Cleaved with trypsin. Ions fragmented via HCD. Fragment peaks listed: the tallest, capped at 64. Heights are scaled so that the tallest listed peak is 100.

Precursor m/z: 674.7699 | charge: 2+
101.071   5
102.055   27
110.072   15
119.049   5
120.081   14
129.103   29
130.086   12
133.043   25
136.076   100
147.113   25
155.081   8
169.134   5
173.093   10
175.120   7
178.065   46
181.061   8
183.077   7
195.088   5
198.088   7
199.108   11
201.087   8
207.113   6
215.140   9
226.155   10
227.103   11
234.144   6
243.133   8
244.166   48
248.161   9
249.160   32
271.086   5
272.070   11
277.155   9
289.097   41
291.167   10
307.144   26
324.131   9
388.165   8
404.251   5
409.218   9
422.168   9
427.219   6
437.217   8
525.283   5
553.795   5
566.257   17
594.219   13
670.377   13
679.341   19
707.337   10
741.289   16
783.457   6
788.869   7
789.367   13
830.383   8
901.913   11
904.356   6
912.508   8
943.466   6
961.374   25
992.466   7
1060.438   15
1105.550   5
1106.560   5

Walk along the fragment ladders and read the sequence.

The precursor at m/z 674.7699, charge 2+, has a neutral mass of 1347.525 Da.

The y ladder begins at 19.018 (water plus a proton) and is read from the C-terminus:
y1 147.113: +128.095 = K
y2 307.144: +160.031 = C(+57.02)
y3 422.168: +115.024 = D
y5 594.219: +172.051 = a mass that would fit D + G
y6 741.289: +147.070 = F
y7 904.356: +163.067 = Y
y8 961.374: +57.018 = G
y9 1060.438: +99.064 = V
The whole peptide (MH+) lies 288.09 above the last y ion, matching a mass that would fit C(+57.02) + Q

b series (read from the N-terminus; start 1.007, a proton):
b2 289.097: +288.090 = a mass that would fit C(+57.02) + Q
b3 388.165: +99.068 = V

Putting the steps together: {288.090}VGYF{172.051}DC[Carbamidomethyl]K. This is not a full sequence.

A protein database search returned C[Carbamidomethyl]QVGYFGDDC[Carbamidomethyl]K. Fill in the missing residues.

288.090: C[Carbamidomethyl]Q, 288.089 by calculation
172.051: GD, 172.048 by calculation
Calculated mass 1347.522 Da; observed 1347.525 Da.

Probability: 99%
Annotation: y1 (147.113), y2 (307.144), y3 (422.168), y5 (594.219), y6 (741.289), y7 (904.356), y8 (961.374), y9 (1060.438), b2 (289.097), b3 (388.165), y1-H2O (129.103), y1-NH3 (130.086), b2-H2O (271.086), b2-NH3 (272.070), a1 (133.043), Q immonium (101.071), F immonium (120.081), Y immonium (136.076)
Probable second peptide in the scan: LEGHEIPSELPK, charge 2, m/z 674.86; its peaks: b2 (243.133), y2 (244.166), b4 (437.217), b5 (566.257), y6 (670.377), b6 (679.341), y7 (783.457), y8 (912.508), b9 (992.466), b10 (1105.550)